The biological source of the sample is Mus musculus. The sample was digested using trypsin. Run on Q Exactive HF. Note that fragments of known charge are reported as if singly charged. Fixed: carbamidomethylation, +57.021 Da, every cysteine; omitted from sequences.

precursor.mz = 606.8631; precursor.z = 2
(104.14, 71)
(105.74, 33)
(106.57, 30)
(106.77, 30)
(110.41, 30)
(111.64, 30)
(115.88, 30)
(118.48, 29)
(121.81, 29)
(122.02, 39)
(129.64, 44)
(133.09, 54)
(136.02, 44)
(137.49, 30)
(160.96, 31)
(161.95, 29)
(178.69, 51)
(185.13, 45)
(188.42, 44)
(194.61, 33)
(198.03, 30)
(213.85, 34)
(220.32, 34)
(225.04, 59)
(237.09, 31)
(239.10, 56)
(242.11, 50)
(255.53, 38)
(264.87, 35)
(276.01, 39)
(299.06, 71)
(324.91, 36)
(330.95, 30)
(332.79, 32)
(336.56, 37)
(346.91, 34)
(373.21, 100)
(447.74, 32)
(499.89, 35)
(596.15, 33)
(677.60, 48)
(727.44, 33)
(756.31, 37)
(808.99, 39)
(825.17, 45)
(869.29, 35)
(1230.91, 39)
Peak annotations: b4 = 373.21; b3-H2O = 242.11; b7 = 727.44
Matches:
* TSALLLQLPEK | about even, 60%